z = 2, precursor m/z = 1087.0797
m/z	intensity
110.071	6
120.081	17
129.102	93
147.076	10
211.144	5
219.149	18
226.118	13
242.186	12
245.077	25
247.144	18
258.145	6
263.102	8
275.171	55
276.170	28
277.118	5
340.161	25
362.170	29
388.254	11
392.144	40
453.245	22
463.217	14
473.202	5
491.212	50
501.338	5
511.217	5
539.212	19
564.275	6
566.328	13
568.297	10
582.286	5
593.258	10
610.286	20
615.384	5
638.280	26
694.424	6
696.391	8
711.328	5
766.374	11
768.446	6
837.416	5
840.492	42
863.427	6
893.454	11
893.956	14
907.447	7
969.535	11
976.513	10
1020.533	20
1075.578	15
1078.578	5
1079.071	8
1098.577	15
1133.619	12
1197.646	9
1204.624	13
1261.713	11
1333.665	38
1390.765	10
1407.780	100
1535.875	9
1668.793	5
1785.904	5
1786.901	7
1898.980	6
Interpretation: VFDEFKPLVEEPQNLIKQ, 99%
Theoretical neutral mass: 2172.1467 Da
Precursor error: -0.8 ppm
Share of listed intensity explained: 80%
Cleavages seen: 15 of 17
Source protein: Albumin (ALB, P02768)
Protein positions: 397-414
Termini: one end was not made by the enzyme
Order taken from the database: V1-F2, P12-Q13
Matched peaks:
110.071	6	unassigned
120.081	17	Imm-F
129.102	93	unassigned
147.076	10	y1
211.144	5	int(PL)
219.149	18	a2
226.118	13	int(PQ)
242.186	12	int(IK)
245.077	25	int(DE)
247.144	18	b2
258.145	6	y2-NH3
263.102	8	int(FD)
275.171	55	y2
276.170	28	int(FK)
277.118	5	int(EF)
340.161	25	int(PQN)
362.170	29	b3
388.254	11	y3
392.144	40	int(FDE)
453.245	22	int(PQNL)
463.217	14	a4
473.202	5	b4-H2O
491.212	50	b4
501.338	5	y4
511.217	5	unassigned
539.212	19	int(FDEF)
564.275	6	unassigned
566.328	13	int(PQNLI)
568.297	10	int(PLVEE)
582.286	5	unassigned
593.258	10	unassigned
610.286	20	a5
615.384	5	y5
638.280	26	b5
694.424	6	int(PQNLIK)
696.391	8	unassigned
711.328	5	unassigned
766.374	11	b6
768.446	6	y13++
837.416	5	unassigned
840.492	42	y7
863.427	6	b7
893.454	11	b15++
893.956	14	b15++ 13C
907.447	7	unassigned
969.535	11	y8
976.513	10	b8
1020.533	20	unassigned
1075.578	15	b9
1078.578	5	unassigned
1079.071	8	unassigned
1098.577	15	y9
1133.619	12	unassigned
1197.646	9	y10
1204.624	13	b10
1261.713	11	unassigned
1333.665	38	b11
1390.765	10	y12-NH3
1407.780	100	y12
1535.875	9	y13
1668.793	5	unassigned
1785.904	5	b15
1786.901	7	b15 13C
1898.980	6	b16

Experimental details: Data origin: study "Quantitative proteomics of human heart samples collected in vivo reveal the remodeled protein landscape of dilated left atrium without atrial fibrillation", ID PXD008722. Sample source (organism): Homo sapiens. Sample details: material: right atrium biopsy; clinical group: mitral valve regurgitation; fraction: 3. The peptides result from digestion with trypsin. Instrument = Q Exactive; fragmentation = HCD.